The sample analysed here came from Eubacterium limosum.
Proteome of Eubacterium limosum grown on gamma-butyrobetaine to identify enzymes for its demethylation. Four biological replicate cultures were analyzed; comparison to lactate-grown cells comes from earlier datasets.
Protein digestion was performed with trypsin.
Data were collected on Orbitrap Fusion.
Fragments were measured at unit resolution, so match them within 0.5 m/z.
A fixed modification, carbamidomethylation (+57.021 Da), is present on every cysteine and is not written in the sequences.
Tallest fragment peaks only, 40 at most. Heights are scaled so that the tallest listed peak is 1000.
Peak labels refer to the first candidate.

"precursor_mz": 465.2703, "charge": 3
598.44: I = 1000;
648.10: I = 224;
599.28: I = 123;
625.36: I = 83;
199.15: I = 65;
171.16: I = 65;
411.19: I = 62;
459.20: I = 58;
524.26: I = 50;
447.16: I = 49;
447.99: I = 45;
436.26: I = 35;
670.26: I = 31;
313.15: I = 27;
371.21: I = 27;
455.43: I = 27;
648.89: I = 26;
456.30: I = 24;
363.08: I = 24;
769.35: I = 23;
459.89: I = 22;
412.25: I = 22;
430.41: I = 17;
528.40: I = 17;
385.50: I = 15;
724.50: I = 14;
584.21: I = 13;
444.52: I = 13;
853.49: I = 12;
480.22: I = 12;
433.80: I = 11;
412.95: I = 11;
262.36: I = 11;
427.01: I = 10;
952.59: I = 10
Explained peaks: y3 411.19; y5 625.36; y5++ 313.15; y8 952.59; y10++ 598.44; y11++ 648.10; b2 199.15; b6 670.26; b7 769.35; a2 171.16; p-H2O+++ 459.20; y3 M+1 412.25
Suggested sequence: VVDKVEVTIYTK
Assignment confidence: high
Modifications: none
Molecular formula: C64H108N14O20
Monoisotopic mass: 1392.7864 Da
Mass error: +1.9 ppm
Intensity explained: 73%
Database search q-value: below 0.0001
Neutral mass: 1392.789 Da
Order not shown by the fragments: D3-K4, V5-E6, T8-I9, Y10-K12